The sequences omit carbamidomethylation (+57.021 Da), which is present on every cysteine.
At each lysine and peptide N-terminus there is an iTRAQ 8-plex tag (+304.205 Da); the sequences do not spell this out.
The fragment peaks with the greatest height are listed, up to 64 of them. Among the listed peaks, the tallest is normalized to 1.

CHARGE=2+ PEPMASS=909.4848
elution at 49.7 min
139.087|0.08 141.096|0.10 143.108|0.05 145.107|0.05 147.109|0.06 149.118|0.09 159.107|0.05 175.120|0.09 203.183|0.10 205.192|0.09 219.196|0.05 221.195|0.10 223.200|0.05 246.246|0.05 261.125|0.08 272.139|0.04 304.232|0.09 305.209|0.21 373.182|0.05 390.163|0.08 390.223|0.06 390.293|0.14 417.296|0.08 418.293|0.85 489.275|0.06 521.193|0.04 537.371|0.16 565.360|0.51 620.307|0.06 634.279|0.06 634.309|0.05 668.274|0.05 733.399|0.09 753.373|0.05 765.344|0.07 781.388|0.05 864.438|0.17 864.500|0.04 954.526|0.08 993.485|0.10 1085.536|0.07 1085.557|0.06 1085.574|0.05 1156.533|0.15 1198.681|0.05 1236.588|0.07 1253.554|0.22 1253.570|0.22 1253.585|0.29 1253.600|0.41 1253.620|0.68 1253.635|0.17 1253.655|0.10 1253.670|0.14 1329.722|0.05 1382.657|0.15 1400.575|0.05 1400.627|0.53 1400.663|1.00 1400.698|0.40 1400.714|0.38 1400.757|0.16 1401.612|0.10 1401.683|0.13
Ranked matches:
  IFPYEMLMVTNR (0.99)
Mass error: +1.5 ppm
Intensity explained: 46%
Bond coverage: 9 of 11
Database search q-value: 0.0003
Protein match: Actin binding LIM protein 1 (ABLIM1, A0ABI7WTD5)
Location: 767-778
Residues the ladder does not order: V9-N11
Peak labels:
175.12,y1
272.14,y2-NH3
305.21,whole tag
373.18,y3-NH3
390.16,internal PYE
390.29,a1
418.29,b1
489.28,y4
537.37,a2
565.36,b2
620.31,y5
733.40,y6
864.44,y7
954.53,b5
993.49,y8
1085.56,b6
1156.53,y9
1236.59,y10-NH3
1253.60,y10
1382.66,y11-H2O
1400.66,y11

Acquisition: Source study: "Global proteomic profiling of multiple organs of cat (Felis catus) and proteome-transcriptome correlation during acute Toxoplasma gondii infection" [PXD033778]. The specimen is from Felis catus. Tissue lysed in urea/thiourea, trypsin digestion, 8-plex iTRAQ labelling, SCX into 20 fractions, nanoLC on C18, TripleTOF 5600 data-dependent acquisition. The sample: time: 7 days post-infection. Protein digestion was performed with trypsin. Which instrument? TripleTOF 5600.